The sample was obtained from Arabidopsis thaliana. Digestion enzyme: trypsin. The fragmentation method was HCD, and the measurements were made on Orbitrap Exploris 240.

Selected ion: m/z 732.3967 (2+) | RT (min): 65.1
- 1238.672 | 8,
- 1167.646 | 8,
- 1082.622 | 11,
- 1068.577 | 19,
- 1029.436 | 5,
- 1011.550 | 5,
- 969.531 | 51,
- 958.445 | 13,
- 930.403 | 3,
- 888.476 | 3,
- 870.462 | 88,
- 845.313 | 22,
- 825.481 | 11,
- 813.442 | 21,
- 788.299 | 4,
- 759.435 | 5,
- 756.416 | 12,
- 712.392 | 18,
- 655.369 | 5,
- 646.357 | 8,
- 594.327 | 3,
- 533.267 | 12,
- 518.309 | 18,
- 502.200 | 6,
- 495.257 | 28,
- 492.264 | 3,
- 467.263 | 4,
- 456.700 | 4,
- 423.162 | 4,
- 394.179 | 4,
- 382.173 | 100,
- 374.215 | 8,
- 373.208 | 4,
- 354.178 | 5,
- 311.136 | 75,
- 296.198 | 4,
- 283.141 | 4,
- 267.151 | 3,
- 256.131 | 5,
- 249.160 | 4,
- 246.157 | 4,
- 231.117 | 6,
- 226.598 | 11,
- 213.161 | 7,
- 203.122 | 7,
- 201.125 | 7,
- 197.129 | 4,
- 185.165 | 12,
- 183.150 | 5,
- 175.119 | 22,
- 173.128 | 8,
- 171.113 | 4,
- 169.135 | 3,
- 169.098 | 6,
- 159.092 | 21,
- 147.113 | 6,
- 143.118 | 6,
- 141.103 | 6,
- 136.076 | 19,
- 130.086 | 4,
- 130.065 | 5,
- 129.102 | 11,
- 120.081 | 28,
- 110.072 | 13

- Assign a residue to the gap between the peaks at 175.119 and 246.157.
  The interval measures 71.038 and matches alanine (A), residue mass 71.037.

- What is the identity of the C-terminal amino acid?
  R = arginine.

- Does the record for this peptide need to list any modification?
  Yes. To report: cyclisation to pyroglutamate on the N-terminus.

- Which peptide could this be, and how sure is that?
  [-17.0265]-QAQALVGGPWVQAR (99%)

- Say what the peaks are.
  382.173 b4 | 870.462 y8 | 311.136 b3 | 969.531 y9 | 495.257 b5 | 175.119 y1 | 159.092 Imm-W | 813.442 y7 | 185.165 internal-LV-CO | 756.416 y6 | 1082.622 y10 | 374.215 y3 | 213.161 internal-LV | 354.178 a4 | 467.263 a5 | 246.157 y2 | 283.141 a3 | 594.327 b6

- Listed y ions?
  y1, y2, y3, y6, y7, y8, y9 and y10.